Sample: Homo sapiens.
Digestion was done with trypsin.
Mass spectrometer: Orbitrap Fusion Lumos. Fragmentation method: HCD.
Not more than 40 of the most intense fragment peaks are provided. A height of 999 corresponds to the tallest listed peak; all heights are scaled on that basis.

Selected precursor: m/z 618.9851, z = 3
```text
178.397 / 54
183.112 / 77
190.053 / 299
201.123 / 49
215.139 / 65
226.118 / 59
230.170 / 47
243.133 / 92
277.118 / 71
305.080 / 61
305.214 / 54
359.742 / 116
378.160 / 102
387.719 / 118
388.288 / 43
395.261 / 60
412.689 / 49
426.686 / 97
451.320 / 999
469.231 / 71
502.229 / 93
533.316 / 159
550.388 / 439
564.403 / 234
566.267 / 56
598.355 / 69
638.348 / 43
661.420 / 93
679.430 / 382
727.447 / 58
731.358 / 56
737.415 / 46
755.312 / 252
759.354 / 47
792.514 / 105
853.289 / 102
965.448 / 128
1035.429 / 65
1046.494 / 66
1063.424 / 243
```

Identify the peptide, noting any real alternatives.
[+42.0106]-M[+15.9949]DPQRS[+79.9663]PLLEVK[+304.2071]
Certainty: confident

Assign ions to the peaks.
b1 (190.053), int. LE-CO (215.139), int. PQ (226.118), int. LE (243.133), b2 (305.080), tag ion (305.214), b6-H3PO4++ (378.160), b7-H3PO4++ (426.686), y1 (451.320), y2 (550.388), y3-H2O (661.420), y3 (679.430), b6-H3PO4 (755.312), int. PQRS[+79.9663]PL (759.354), y4 (792.514), b6 (853.289), b8-H3PO4 (965.448), a8 (1035.429), b8 (1063.424)

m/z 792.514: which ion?
Ion y4 is the peak at m/z 792.514: the last 4 residues (LEVK), charge 1+.

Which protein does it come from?
Kinesin-like protein KIFC1 (KIFC1, Q9BW19), residues 1 to 12.

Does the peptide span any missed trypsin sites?
Missed cleavages: 1; C-terminal to R5.

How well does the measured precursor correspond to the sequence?
Referenced to the computed m/z of 618.9834, the error is +2.8 ppm.